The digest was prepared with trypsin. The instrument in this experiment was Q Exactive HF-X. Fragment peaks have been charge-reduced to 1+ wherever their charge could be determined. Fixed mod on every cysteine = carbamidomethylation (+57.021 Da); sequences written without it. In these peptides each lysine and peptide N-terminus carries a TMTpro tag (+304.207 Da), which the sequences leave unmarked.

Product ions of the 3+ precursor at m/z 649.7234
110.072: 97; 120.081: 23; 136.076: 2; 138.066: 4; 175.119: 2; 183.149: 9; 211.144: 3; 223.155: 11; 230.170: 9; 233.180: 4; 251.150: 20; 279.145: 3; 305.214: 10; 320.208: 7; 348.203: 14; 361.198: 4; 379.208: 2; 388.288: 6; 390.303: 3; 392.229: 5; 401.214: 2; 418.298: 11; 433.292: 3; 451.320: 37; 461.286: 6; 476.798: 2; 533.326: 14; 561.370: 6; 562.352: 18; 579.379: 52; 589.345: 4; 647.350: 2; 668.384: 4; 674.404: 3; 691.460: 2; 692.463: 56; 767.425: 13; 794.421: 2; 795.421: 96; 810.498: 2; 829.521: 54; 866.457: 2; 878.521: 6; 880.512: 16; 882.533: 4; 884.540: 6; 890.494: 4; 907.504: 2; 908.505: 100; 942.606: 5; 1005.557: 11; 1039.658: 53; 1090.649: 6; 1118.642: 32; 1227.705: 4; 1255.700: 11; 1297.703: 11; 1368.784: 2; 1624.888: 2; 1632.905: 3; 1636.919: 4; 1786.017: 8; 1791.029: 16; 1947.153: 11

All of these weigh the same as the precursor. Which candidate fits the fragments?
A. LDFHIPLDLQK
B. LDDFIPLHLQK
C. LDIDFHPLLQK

B = LDDFIPLHLQK.

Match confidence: secure
Ions assigned: {"imm. H": 110.072, "imm. F": 120.081, "int(IP-CO)": 183.149, "int(IP)": 211.144, "int(LH-CO)": 223.155, "int(LH)": 251.150, "tag ion": 305.214, "int(PLH)": 348.203, "int(HLQ)": 379.208, "a1": 390.303, "b1": 418.298, "y1": 451.320, "int(IPLH)": 461.286, "b2": 533.326, "y2-H2O": 561.370, "y2-NH3": 562.352, "y2": 579.379, "int(PLHLQ)": 589.345, "y3": 692.463, "a4": 767.425, "b4": 795.421, "y4": 829.521, "a5": 880.512, "b5-H2O": 890.494, "b5": 908.505, "y5": 942.606, "b6": 1005.557, "y6": 1039.658, "a7": 1090.649, "b7": 1118.642, "a8": 1227.705, "b8": 1255.700, "b9": 1368.784, "prec": 1947.153}